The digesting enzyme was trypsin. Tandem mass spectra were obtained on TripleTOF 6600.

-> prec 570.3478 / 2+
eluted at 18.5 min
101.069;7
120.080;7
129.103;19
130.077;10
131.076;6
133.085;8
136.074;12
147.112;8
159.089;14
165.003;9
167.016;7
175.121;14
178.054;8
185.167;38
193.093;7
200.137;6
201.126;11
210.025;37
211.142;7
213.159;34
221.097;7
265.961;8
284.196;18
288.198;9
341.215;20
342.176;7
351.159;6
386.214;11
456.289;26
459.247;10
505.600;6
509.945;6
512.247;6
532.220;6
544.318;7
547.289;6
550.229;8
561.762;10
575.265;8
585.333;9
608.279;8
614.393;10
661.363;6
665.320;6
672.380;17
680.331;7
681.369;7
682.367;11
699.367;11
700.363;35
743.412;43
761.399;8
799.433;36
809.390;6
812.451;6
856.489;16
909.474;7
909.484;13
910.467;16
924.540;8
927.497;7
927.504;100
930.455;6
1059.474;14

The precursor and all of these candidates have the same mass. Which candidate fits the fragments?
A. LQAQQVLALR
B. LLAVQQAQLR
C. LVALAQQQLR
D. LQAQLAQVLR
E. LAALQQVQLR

The answer is C, LVALAQQQLR. Looking at matched b and y ions, we get 2 for A, 3 for B, 8 for C, 2 for D and 2 for E.

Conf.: near certain, 99%
Ions assigned:
- 175.121: y1
- 288.198: y2
- 544.318: y4
- 672.380: y5
- 743.412: y6
- 856.489: y7
- 213.159: b2
- 284.196: b3
- 185.167: a2